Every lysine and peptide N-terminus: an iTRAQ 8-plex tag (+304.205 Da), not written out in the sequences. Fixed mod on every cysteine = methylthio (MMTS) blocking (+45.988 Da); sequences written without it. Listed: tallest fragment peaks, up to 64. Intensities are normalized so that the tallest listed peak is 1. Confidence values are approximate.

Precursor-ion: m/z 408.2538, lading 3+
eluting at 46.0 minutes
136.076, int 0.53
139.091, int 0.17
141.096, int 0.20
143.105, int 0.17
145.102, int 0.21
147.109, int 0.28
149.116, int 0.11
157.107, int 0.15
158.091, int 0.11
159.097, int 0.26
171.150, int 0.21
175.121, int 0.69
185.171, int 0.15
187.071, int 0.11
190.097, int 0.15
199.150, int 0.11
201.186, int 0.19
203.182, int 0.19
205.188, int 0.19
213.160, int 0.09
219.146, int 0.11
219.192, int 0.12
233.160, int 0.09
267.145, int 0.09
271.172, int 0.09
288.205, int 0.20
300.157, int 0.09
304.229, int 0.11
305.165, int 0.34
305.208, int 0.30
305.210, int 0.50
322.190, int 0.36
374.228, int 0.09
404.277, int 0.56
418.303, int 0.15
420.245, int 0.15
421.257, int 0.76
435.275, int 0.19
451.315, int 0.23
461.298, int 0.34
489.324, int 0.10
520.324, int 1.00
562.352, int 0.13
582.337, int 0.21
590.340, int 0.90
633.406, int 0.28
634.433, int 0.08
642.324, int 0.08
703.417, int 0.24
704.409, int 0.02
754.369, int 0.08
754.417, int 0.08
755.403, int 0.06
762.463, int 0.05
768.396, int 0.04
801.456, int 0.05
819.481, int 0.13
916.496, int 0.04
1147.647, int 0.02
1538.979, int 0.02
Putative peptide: VGEIVVFR (confidence 0.99)
Calculated monoisotopic mass: 1221.7388 Da | Bond coverage: 7 of 7 | Order taken from the database: none
Fragment matches: y1 (175.121) | y2 (322.190) | y3 (421.257) | y4 (520.324) | y5 (633.406) | y6 (762.463) | y7 (819.481) | b1 (404.277) | b2 (461.298) | b3 (590.340) | b4 (703.417) | y1-H2O (157.107) | y1-NH3 (158.091) | y2-NH3 (305.165) | y7-H2O (801.456) | a3 (562.352) | internal GE (187.071) | internal IV (213.160) | internal GEI (300.157) | whole tag (305.210)

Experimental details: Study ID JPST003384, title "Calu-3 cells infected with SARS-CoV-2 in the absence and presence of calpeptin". The sample analysed here came from Homo sapiens. The sample: strain: Calu-3; material: cells. The protein sample was treated with trypsin for digestion. Measured on TripleTOF 5600.